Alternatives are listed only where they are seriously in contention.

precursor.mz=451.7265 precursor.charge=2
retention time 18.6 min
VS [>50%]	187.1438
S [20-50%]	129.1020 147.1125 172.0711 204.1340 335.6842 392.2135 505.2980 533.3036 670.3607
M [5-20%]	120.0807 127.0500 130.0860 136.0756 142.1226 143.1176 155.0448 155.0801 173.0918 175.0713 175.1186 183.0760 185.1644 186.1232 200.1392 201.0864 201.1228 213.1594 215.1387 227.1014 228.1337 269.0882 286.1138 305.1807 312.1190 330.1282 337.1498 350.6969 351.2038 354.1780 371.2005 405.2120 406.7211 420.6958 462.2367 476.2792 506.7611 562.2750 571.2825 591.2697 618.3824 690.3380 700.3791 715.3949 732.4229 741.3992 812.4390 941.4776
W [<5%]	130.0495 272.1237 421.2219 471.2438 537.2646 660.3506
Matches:
  DSPEVLDK (85%)
  something else (15%)
PTMs: none | Chemical formula: C38H63N9O16 | Calculated mass: 901.4393 Da | Error: -0.9 ppm | Explained intensity: 11% | Backbone bonds with an ion: 2 of 7 | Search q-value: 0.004 | Neutral mass: 901.438 Da
Explained peaks: 129.1020 [y1-H2O] | 130.0860 [y1-NH3] | 147.1125 [y1] | 175.0713 [a2] | 272.1237 [a3] | 350.6969 [y6++] | 700.3791 [y6]
Likely interfering peptide: TIEAEAAHGTVTR (3+), giving 175.1186 [y1] | 215.1387 [b2] | 476.2792 [y4] | 533.3036 [y5] | 670.3607 [y6] | 741.3992 [y7] | 812.4390 [y8] | 941.4776 [y9]

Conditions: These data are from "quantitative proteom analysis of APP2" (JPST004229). Species sampled: Arabidopsis thaliana. Digest: trypsin. Tandem mass spectra were obtained on Orbitrap Exploris 480 by means of HCD fragmentation.